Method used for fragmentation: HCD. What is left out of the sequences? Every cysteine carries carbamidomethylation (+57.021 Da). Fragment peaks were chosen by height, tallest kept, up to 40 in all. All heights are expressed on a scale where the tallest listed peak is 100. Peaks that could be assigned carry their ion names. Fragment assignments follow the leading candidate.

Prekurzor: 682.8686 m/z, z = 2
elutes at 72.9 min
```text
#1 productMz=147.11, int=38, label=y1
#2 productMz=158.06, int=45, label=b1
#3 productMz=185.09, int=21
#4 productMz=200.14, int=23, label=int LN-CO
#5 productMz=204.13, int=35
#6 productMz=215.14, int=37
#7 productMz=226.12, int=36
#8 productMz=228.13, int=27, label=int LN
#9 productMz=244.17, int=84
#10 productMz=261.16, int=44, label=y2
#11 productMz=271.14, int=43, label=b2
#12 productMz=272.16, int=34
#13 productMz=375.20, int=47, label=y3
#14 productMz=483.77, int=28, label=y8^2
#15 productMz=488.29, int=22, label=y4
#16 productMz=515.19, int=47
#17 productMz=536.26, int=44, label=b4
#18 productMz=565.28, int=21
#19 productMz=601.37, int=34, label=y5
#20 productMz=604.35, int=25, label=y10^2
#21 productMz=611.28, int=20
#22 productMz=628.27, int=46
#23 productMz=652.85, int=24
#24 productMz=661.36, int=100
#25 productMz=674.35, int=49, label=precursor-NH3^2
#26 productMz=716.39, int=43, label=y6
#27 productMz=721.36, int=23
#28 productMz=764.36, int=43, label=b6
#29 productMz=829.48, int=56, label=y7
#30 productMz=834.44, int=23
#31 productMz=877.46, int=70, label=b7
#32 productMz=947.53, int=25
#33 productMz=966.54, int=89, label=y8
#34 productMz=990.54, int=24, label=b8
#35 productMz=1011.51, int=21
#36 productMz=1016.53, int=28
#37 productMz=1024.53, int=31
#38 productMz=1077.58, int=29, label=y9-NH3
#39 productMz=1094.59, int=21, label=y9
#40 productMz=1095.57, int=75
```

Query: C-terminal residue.
That is lysine (K).

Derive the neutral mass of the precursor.
Using (m/z − 1.00728) × 2, the mass is 1363.723 Da.

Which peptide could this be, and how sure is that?
(+43.01)-NLQHLDLLNNK (99%)

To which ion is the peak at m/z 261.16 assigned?
m/z 261.16 = y2; the last 2 residues (NK), charge 1+.

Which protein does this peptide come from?
Leucine-rich repeat-containing protein 59 (LRRC59, Q96AG4), residues 86 to 96.

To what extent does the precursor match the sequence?
Against the calculated m/z of 682.8677, the error is +1.3 ppm.